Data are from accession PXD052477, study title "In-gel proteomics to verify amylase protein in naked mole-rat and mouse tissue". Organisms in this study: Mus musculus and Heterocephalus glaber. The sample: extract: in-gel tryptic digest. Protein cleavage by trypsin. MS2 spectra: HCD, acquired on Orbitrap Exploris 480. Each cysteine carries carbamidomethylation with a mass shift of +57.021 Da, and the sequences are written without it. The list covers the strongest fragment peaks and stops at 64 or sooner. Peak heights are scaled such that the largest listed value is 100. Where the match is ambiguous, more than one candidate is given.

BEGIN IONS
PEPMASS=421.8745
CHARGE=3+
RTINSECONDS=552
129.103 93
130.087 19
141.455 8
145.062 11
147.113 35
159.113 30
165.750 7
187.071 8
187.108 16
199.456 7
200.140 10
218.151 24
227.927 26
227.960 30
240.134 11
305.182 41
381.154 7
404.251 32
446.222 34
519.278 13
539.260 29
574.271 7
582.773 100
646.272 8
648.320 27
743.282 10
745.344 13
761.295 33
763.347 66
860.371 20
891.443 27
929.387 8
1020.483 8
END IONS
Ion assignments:
mz,ion
147.113,y1
218.151,y2
305.182,y3
404.251,y4
519.278,y5
648.320,y6
763.347,y7
891.443,y8
446.222,y8²⁺
1020.483,y9
539.260,y10²⁺
582.773,y11²⁺
187.108,b2
745.344,b7
860.371,b8
129.103,y1-H2O
130.087,y1-NH3
200.140,y2-H2O
159.113,a2
145.062,SG internal
187.071,GE internal
Rank 1: VSGEKDEDVSAK
Match confidence: 99%
Alternative assignments: n/a
PTMs: none; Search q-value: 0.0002; Residues whose order the peaks leave open: none